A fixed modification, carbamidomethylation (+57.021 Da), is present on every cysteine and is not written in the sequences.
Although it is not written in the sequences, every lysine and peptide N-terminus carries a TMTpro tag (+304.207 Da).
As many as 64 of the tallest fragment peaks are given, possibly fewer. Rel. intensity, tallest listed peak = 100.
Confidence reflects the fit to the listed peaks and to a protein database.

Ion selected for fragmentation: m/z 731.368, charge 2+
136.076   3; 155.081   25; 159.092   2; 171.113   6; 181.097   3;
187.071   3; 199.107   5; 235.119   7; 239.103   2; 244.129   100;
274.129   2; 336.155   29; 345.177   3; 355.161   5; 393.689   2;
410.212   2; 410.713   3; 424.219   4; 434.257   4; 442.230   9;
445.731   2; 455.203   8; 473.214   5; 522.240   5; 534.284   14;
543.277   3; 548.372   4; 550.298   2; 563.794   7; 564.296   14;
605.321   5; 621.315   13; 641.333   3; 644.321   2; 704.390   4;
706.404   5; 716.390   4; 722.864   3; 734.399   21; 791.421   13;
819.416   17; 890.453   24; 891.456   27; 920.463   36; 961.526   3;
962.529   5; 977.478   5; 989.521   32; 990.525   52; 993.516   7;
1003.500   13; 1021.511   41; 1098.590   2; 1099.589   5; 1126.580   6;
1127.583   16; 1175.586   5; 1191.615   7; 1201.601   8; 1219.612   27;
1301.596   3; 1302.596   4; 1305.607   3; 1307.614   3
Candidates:
#1 ENGVDAVHPGY | 99%
Elemental formula: C58[13C]7H97N15[15N]2O21; Measured neutral mass: 1460.721 Da; Specificity: one end was not made by the enzyme
Ions assigned: 989.52: b7, 336.16: y3, 891.46: b6 13C, 890.45: b6, 819.42: b5, 791.42: a5, 455.20: y4-H2O, 563.79: b8 2+, 1126.58: b8, 605.32: b3, 473.21: y4, 704.39: b4, 434.26: b1, 961.53: a7, 136.08: Y immonium, 239.10: y2, 1098.59: a8

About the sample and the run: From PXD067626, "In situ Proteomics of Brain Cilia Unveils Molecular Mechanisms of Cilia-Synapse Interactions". Taxon: Mus musculus. Sample conditions: extract: streptavidin-enriched biotinylated proteins; fraction: fraction 1. For digestion, trypsin was used. MS/MS fragmentation: HCD.